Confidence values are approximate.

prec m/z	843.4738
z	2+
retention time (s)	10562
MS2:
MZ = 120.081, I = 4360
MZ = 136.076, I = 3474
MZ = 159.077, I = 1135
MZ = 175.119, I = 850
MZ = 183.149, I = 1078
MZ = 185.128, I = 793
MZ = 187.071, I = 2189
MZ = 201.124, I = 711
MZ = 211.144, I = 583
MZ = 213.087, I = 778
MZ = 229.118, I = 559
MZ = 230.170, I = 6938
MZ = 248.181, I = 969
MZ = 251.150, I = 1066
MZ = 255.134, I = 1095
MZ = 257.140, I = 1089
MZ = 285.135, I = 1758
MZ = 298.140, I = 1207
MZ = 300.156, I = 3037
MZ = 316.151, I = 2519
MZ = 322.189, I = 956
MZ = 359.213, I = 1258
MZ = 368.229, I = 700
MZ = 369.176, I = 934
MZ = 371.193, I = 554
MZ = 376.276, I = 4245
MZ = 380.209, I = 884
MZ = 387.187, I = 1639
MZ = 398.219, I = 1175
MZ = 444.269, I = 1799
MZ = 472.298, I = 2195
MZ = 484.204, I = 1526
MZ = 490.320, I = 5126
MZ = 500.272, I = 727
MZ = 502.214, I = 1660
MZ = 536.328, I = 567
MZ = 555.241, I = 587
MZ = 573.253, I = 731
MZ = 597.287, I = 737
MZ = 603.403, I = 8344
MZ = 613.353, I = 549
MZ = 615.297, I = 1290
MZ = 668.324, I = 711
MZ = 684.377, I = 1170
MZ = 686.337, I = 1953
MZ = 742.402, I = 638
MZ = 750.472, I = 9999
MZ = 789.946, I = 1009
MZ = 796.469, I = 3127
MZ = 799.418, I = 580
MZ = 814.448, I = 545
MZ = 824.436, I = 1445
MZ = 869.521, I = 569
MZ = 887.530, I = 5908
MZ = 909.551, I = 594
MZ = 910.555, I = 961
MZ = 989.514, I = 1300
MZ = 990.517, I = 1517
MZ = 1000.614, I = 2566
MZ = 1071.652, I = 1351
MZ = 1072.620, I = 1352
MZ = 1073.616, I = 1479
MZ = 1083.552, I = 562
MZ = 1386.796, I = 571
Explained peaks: y_1 +K[TMT6plex] (376.28), y_2 +N (490.32), y_3 +L (603.40), y_4 +F (750.47), y_5 +H (887.53), y_6 +L (1000.61), y_7 +A (1071.65), y_7++ (536.33), y_10 +SDL (1386.80), b_2 +DA (187.07), b_3 +L (300.16), b_4 +S (387.19), b_5 +D (502.21), b_6 +L (615.30), b_7 +A (686.34), b_8 +L (799.42), b_10 +HF (1083.55), b_4-H2O (369.18), b_5-H2O (484.20), b_6-H2O (597.29), b_7-H2O (668.32), a_2 (159.08), internal AL (185.13), internal LS (201.12), internal DL (229.12), internal LH (251.15), internal HF-CO (257.14), internal HF (285.14), internal LSD-H2O (298.14), internal LSD (316.15), internal ALH (322.19), internal LHF (398.22), imm(F) (120.08), tag ion (230.17)
Ranking:
1. DALSDLALHFLNK[TMT6plex]	almost certain, 99%
Elemental formula: C74[13C]4H125N18[15N]O22; Theoretical neutral mass: 1684.9351 Da; Share of listed intensity explained: 70%; Backbone bonds with an ion: 11 of 12; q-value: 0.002; Protein's organism: Homo sapiens; Neutral mass: 1684.933 Da

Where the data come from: The specimen is from Homo sapiens. Recorded for this sample: material: lung tissue; clinical group: never-smoker lung adenocarcinoma without EGFR or ALK alteration; extract: tryptic peptides, high-pH reversed-phase fraction, global proteome; fraction: 8. The proteins had been digested by trypsin. Fragmentation by HCD; spectra measured on Q Exactive.